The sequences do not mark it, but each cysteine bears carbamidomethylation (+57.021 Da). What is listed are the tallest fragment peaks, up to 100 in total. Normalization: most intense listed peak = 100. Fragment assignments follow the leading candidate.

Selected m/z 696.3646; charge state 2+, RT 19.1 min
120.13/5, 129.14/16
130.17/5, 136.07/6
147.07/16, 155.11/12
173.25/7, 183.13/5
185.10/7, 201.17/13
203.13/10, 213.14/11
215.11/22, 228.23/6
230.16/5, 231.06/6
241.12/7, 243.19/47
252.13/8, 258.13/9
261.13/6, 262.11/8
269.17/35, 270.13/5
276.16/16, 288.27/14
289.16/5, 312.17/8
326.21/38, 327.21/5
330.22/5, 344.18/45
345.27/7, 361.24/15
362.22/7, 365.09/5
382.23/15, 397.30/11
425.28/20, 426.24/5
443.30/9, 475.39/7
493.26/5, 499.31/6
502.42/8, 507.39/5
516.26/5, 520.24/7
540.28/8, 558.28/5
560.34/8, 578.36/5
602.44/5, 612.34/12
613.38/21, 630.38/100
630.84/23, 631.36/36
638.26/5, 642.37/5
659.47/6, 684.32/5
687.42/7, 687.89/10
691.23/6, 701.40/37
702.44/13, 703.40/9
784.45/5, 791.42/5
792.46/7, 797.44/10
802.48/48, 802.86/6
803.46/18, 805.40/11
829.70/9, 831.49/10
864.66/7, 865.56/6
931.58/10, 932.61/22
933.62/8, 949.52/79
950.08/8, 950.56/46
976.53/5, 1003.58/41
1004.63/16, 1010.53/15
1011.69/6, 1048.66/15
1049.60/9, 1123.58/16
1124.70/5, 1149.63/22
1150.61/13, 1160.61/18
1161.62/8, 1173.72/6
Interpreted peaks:
147.07: y1
362.22: y4
630.38: y7
701.40: y8
802.48: y9
949.52: y10
475.39: y10²⁺
1048.66: y11
1149.63: y12
243.19: b2
344.18: b3
443.30: b4
129.14: y1-H2O
230.16: y2-H2O
288.27: y3-NH3
612.34: y7-H2O
613.38: y7-NH3
684.32: y8-NH3
784.45: y9-H2O
326.21: b3-H2O
425.28: b4-H2O
215.11: a2
831.49: a8
687.42: p-H2O²⁺
120.13: Imm-F
702.44: y8 iso1
1049.60: y11 iso1
1150.61: y12 iso1
Hits:
1) IETVFTAPGNGGTK 0.99
Molecular formula: C61H98N16O21
Precursor mass error: +3.9 ppm
Bond coverage: 8 of 13
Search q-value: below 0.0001
Protein's organism: Nitrosopumilus maritimus
Neutral mass: 1390.715 Da

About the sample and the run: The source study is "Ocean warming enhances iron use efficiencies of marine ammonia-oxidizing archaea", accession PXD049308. The origin of the sample is Nitrosopumilus maritimus SCM1. The proteins had been digested by trypsin. Instrument = Orbitrap Fusion. Low-resolution MS/MS; allow 0.5 m/z on fragment masses.